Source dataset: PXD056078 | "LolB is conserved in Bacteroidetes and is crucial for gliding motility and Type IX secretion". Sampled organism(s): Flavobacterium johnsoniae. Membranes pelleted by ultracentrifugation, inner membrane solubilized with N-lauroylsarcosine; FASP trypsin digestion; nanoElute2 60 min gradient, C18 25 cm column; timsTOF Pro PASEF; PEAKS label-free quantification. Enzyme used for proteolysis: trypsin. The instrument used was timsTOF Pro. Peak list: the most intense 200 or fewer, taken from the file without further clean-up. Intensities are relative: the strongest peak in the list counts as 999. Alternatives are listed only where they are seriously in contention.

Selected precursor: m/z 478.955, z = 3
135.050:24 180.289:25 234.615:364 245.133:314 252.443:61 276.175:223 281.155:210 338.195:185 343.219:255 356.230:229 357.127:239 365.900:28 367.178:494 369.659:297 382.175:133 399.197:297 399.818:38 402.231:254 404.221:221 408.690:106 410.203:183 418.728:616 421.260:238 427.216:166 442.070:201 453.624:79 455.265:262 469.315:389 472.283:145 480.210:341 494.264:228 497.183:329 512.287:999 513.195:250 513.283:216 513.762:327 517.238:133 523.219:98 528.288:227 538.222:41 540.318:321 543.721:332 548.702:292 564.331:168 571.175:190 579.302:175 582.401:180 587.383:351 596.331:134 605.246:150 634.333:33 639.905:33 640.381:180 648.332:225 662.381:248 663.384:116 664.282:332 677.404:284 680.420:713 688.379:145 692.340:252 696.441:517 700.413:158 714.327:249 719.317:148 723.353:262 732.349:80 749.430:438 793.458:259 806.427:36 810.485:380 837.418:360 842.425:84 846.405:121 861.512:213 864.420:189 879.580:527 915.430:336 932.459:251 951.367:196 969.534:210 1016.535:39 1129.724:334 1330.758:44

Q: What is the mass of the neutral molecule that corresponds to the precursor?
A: Using (m/z − 1.00728) × 3, the mass is 1433.843 Da.

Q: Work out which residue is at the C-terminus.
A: That is lysine (K).

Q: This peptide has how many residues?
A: Residue count: 12.

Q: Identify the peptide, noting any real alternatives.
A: KLNLLNNILHDK
Reliability: 99%
Lower-ranked matches: -

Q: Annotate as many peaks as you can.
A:
356.230  b(3)
382.175  y(3)-NH3
399.197  y(3)
455.265  internal NLLN
469.315  b(4)
512.287  y(4)
540.318  y(9)^2+
582.401  b(5)
696.441  b(6)
793.458  b(7)-NH3
810.485  b(7)

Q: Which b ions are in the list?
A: b3, b4, b5, b6 and b7.

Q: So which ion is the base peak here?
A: Assignment for m/z 512.287: y(4), i.e. the last 4 residues (LHDK), charge 1+.

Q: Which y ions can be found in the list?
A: y3, y4 and y9.

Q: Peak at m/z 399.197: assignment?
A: For m/z 399.197, the assignment is y(3): the last 3 residues (HDK), charge 1+.